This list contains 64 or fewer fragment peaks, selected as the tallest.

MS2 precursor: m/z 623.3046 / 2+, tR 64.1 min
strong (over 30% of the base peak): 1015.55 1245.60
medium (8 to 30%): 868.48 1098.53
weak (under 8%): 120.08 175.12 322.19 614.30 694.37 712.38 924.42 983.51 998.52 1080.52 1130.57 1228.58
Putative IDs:
  DDFRFKDRF [99%]
PTMs: none
Elemental formula: C57H80N16O16
Calculated mass: 1244.5938 Da
Mass error: +0.7 ppm
Bond coverage: 6 of 8
Taxon: Homo sapiens
Precursor neutral mass: 1244.595 Da
Stretches of unproven order: F5-D7
Assignments: 1245.60 -> precursor; 1015.55 -> y7; 868.48 -> y6; 1130.57 -> y8; 322.19 -> y2; 924.42 -> b7; 1080.52 -> b8; 998.52 -> y7-NH3; 120.08 -> immonium F; 614.30 -> precursor-H2O^2; 694.37 -> y5-H2O; 712.38 -> y5

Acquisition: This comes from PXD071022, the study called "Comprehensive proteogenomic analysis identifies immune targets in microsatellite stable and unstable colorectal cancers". The biological source of the sample is Homo sapiens. Experimental condition: material: primary tumor tissue (large intestine); clinical group: colorectal adenocarcinoma; extract: HLA class I peptides (W6/32 immunoprecipitation). The peptides were analyzed without enzymatic digestion. Instrument = Orbitrap Ascend.